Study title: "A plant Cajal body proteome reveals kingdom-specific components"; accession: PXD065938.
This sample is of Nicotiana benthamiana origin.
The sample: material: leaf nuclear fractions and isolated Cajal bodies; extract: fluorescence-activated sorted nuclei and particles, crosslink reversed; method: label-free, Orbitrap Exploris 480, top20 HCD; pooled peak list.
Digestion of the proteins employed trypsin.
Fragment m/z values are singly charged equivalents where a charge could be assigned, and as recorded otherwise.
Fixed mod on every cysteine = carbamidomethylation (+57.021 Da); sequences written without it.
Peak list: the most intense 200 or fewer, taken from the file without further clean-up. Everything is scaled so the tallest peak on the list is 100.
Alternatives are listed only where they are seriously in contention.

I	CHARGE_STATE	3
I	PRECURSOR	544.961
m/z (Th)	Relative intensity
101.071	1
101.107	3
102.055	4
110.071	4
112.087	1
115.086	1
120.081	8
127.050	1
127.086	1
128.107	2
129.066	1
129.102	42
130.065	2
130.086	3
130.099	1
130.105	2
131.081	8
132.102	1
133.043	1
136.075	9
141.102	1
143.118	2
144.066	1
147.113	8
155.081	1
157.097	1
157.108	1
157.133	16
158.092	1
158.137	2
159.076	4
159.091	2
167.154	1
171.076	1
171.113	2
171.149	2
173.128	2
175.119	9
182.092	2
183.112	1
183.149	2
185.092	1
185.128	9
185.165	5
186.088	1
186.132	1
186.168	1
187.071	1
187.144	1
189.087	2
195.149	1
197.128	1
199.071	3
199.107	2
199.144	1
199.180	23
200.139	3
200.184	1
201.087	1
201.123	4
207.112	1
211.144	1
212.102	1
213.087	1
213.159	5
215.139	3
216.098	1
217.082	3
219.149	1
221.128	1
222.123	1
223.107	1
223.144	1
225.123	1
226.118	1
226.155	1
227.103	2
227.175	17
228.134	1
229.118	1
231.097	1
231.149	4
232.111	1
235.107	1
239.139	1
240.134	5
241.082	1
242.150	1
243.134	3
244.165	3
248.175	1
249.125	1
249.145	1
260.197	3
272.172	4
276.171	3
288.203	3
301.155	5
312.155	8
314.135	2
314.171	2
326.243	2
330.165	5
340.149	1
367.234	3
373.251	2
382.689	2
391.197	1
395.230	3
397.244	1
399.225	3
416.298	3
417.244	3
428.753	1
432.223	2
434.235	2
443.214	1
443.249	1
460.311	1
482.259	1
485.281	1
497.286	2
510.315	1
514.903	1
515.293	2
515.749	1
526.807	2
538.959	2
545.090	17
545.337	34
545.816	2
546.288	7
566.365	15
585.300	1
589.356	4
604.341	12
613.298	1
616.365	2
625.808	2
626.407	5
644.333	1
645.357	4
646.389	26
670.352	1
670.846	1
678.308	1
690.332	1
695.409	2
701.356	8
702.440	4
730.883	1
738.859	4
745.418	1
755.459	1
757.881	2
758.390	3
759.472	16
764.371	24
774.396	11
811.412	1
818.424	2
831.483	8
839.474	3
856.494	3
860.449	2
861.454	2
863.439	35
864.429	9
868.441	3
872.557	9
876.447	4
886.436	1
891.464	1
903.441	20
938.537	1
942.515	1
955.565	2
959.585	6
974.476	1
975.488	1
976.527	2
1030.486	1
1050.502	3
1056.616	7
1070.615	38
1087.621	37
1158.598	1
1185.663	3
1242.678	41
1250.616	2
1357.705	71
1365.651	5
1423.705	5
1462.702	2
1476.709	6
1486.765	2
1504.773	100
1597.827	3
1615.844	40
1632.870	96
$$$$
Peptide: KFDGETVTEVVRPR - firm, 99%
Mods: none
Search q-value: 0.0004
Residues the ladder does not order: T8-E9, V10-R12
Matched peaks: 175.119 y(1)+, 272.172 y(2)+, 626.407 y(5)+, 856.494 y(7)+, 428.753 y(7)++, 955.565 y(8)+, 1056.616 y(9)+, 1185.663 y(10)+, 1242.678 y(11)+, 1357.705 y(12)+, 1504.773 y(13)+, 276.171 b(2)+, 391.197 b(3)+, 678.308 b(6)+, 157.108 y(1)-H2O+, 158.092 y(1)-NH3+, 510.315 y(4)-NH3+, 839.474 y(7)-NH3+, 938.537 y(8)-NH3+, 670.352 y(12)-H2O++, 670.846 y(12)-NH3++, 1486.765 y(13)-H2O+, 216.098 b(4)-NH3++, 101.107 a(1)+, 248.175 a(2)+, 538.959 p-H2O+++, 1632.870 p+, 312.155 int(ETV-H2O), 330.165 int(ETV), 102.055 E immonium, 112.087 R-NH3 immonium, 120.081 F immonium